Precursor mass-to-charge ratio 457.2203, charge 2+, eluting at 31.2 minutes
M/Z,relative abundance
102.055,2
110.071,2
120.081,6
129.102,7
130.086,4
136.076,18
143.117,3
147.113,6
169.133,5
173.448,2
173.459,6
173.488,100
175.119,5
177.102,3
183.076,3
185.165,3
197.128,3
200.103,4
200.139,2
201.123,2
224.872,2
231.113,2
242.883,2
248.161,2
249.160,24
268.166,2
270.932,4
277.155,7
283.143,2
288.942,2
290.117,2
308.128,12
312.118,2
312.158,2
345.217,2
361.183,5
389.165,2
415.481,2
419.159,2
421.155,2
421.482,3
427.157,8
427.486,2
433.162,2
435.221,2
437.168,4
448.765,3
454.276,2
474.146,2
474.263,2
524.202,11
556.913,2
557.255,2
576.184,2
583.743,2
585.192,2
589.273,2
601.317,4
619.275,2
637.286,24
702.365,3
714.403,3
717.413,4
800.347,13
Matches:
- IYLSEC[Carboxymethyl]K (99%)
Modifications: carboxymethylation on C6 | Chemical formula: C40H64N8O14S | Share of listed intensity explained: 37% | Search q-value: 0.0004 | Residues whose order the peaks leave open: none
Ions assigned:
147.113	y1
308.128	y2
437.168	y3
524.202	y4
637.286	y5
800.347	y6
277.155	b2
129.102	y1-H2O
130.086	y1-NH3
290.117	y2-H2O
419.159	y3-H2O
619.275	y5-H2O
249.160	a2
102.055	immonium E
136.076	immonium Y

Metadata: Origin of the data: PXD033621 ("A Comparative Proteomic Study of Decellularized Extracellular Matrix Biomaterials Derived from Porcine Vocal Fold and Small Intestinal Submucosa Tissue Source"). Biological source: Sus scrofa. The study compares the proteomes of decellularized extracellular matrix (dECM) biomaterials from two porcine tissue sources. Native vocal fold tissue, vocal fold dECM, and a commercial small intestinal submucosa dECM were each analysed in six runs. Conditions of this sample: material: vocal fold; treatment: decellularized. The peptides result from digestion with trypsin. MS instrument: Orbitrap Fusion.